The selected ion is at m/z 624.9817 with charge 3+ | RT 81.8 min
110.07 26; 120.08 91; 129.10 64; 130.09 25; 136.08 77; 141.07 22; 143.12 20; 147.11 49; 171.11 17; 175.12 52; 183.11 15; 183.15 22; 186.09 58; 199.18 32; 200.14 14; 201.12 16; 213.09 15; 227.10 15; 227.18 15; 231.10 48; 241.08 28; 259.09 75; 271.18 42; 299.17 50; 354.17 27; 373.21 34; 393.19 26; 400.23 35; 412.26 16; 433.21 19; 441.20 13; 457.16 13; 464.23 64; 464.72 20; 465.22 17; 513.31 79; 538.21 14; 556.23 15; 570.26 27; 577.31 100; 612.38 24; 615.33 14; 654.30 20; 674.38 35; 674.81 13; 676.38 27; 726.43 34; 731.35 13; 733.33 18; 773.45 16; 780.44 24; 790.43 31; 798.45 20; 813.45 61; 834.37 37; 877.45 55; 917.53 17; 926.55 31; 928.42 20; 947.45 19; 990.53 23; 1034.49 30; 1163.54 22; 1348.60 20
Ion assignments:
y1	147.11
y3	373.21
y8	928.42
y8 2+	464.72
b8	798.45
y1-H2O	129.10
y1-NH3	130.09
b8-H2O	780.44
Imm-F	120.08
Peptide candidates:
1. LRELAGGTFPEDDVPEK, fairly high
Elemental formula: C82H129N21O29
Calculated monoisotopic mass: 1871.9265 Da
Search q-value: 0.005
Apparently also in the isolation window: EELSNVLAAM(ox)R [z=2] - y1 175.12, b2 259.09, y3 393.19, y4 464.23, y5 577.31, y6 676.38, y7 790.43, y8 877.45, y9 990.53

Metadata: Sample source (organism): Mus musculus. The enzyme used for digestion was trypsin. Acquisition details: instrument Orbitrap Exploris 480, fragmentation HCD.